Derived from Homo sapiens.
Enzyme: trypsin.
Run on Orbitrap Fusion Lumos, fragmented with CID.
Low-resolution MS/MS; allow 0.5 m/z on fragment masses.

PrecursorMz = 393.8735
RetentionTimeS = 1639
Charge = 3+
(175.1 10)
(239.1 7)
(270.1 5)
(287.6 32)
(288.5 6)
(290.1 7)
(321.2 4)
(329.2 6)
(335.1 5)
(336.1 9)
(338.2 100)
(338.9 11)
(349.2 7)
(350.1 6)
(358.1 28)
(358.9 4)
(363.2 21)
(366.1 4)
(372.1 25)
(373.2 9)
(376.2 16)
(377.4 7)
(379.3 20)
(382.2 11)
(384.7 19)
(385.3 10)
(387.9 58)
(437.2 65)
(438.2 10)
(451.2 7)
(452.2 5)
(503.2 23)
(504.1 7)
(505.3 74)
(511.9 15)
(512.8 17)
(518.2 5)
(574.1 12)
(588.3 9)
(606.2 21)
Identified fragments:
- 175.1: y1+ +R
- 290.1: y2+ +D
- 437.2: y3+ +F
- 574.1: y4+ +H
- 287.6: y4++
- 338.2: y5++ +T
- 376.2: b1+ +[TMTpro]-A
- 505.3: b2+ +E
- 606.2: b3+ +T
- 372.1: b4++ +H
- 503.2: b6++ +FD
- 588.3: b3-H2O+
- 363.2: b4-H2O++
- 387.9: precursor-H2O+++
- 438.2: y3+ 13C
Suggested sequence: [TMTpro]-AETHFDR
Confidence in the match: very strong
Mass error: -1.5 ppm; Matched intensity: 68%; Source protein: Protein-cysteine N-palmitoyltransferase HHAT-like protein (HHATL, Q9HCP6); Organism: Homo sapiens; Termini: one end was not made by the enzyme; Order not shown by the fragments: none